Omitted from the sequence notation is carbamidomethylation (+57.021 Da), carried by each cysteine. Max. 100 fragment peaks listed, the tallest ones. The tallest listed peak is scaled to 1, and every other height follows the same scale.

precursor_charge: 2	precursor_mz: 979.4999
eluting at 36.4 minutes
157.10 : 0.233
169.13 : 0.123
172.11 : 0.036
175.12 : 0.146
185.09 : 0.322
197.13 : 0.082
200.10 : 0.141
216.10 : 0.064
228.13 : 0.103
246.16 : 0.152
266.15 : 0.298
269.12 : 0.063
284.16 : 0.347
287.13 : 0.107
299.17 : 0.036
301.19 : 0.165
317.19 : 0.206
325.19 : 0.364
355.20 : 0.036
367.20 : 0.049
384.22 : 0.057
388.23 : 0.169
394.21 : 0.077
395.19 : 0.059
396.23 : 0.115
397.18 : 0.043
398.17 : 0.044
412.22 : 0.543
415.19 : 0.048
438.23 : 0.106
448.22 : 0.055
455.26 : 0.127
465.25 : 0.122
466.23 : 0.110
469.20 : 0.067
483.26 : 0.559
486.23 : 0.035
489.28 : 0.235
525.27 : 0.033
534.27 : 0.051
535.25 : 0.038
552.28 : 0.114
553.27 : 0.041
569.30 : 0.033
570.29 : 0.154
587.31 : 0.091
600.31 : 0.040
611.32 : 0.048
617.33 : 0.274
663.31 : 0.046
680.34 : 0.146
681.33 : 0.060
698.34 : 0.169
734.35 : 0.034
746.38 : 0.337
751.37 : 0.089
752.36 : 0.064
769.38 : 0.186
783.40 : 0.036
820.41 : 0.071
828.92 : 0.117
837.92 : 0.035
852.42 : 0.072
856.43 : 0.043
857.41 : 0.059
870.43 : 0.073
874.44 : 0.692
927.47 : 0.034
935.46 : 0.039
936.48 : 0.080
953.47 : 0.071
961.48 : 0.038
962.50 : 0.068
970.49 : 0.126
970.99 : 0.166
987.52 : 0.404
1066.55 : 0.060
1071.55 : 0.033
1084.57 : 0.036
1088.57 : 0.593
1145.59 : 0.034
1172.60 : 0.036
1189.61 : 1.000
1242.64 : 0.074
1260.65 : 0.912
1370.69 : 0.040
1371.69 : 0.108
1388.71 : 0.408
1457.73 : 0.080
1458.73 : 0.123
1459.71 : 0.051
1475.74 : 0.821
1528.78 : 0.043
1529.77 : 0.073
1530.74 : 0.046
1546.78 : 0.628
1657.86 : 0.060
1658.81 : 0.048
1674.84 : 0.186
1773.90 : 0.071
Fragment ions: 175.12 (y1 +R), 246.16 (y2 +A), 317.19 (y3 +A), 388.23 (y4 +A), 489.28 (y5 +T), 617.33 (y6 +Q), 746.38 (y7 +E), 874.44 (y8 +Q), 987.52 (y9 +L), 1088.57 (y10 +T), 1189.61 (y11 +T), 1260.65 (y12 +A), 1388.71 (y13 +Q), 1475.74 (y14 +S), 1546.78 (y15 +A), 1674.84 (y16 +Q), 837.92 (y16 2+), 1773.90 (y17 +V), 185.09 (b2 +SP), 284.16 (b3 +V), 412.22 (b4 +Q), 483.26 (b5 +A), 570.29 (b6 +S), 698.34 (b7 +Q), 769.38 (b8 +A), 870.43 (b9 +T), 1084.57 (b11 +TL), 600.31 (y6-NH3), 856.43 (y8-H2O), 857.41 (y8-NH3), 1071.55 (y10-NH3), 1242.64 (y12-H2O), 1370.69 (y13-H2O), 1371.69 (y13-NH3), 1457.73 (y14-H2O), 1528.78 (y15-H2O), 828.92 (y16-H2O 2+), 927.47 (y18-NH3 2+), 266.15 (b3-H2O), 394.21 (b4-H2O), 395.19 (b4-NH3), 465.25 (b5-H2O), 466.23 (b5-NH3), 552.28 (b6-H2O), 680.34 (b7-H2O), 751.37 (b8-H2O), 752.36 (b8-NH3), 852.42 (b9-H2O), 953.47 (b10-H2O), 1066.55 (b11-H2O), 157.10 (a2), 384.22 (a4), 455.26 (a5), 970.49 (precursor-H2O 2+), 970.99 (precursor-NH3 2+), 169.13 (int. PV-CO), 172.11 (int. QA-CO), 197.13 (int. PV), 200.10 (int. QA), 216.10 (int. SQ), 228.13 (int. VQ), 269.12 (int. QAS-H2O), 287.13 (int. QAS), 299.17 (int. VQA), 325.19 (int. PVQ), 396.23 (int. PVQA), 415.19 (int. QASQ), 611.32 (int. PVQASQ), 1458.73 (y14-H2O iso1), 1529.77 (y15-H2O iso1)
Putative IDs:
1. SPVQASQATTLQEQTAAAR | 0.99
Modifications: none
Formula: C80H136N26O31
Theoretical neutral mass: 1956.9865 Da
Mass error: -0.6 ppm
Neutral mass: 1956.985 Da

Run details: The specimen is from Homo sapiens. Peptides were fragmented with HCD.